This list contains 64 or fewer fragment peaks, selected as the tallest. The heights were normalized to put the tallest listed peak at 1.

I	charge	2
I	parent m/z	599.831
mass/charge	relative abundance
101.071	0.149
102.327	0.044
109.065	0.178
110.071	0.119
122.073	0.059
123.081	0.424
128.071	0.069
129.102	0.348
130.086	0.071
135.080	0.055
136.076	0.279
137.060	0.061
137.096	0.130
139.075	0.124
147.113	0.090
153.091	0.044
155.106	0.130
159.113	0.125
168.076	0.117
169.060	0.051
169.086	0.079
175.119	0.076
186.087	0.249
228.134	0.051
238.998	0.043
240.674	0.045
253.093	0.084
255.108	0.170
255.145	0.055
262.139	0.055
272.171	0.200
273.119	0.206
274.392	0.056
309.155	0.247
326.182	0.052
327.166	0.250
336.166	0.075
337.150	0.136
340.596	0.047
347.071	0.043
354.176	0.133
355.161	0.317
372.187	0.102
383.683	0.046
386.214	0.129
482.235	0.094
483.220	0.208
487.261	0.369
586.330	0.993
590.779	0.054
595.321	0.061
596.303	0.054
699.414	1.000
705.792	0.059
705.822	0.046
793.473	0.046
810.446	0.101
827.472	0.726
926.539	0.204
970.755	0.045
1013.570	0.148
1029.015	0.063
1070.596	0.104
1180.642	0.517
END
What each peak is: {"101.071": "a1", "168.076": "b2-H2O", "169.060": "b2-NH3", "175.119": "y1", "186.087": "b2", "228.134": "internal-VQ", "255.108": "b3-H2O", "255.145": "y2-NH3", "272.171": "y2", "273.119": "b3", "354.176": "b4-H2O", "355.161": "b4-NH3", "372.187": "b4", "386.214": "y3", "482.235": "b5-H2O", "483.220": "b5-NH3", "487.261": "y4", "586.330": "y5", "595.321": "b6-H2O", "596.303": "b6-NH3", "699.414": "y6", "810.446": "y7-NH3", "827.472": "y7", "926.539": "y8", "1013.570": "y9", "1070.596": "y10"}
Matches: {"QGSVQIVTNPR": "99%"}
PTMs: none
Formula: C50H87N17O17
Matched intensity: 58%
Protein: Ssr1600 protein (ssr1600, P74326)
Location: 30-40
Species: Synechocystis sp.

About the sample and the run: Taxonomy: Synechocystis sp. PCC 6803. The study combined ribosome profiling and deep proteomics to identify nested genes in the cyanobacterium Synechocystis sp. PCC 6803. FLAG-tagged proteins, including nested-gene products and their host-gene products, with sfGFP-FLAG as control, were expressed from a rhamnose-inducible plasmid and subjected to anti-FLAG co-immunoprecipitation in triplicate. The sample: strain: PCC 6803 wild type; material: cells; genotype: wild type carrying rhamnose-inducible FLAG-tagged protein plasmid; medium: CD medium, high-density cultivation; time: 24 h after rhamnose induction; extract: anti-FLAG co-immunoprecipitation eluate. The protease here was trypsin. These spectra were measured on Q Exactive HF. Fragments with a clear isotope pattern were recalculated as singly charged ions.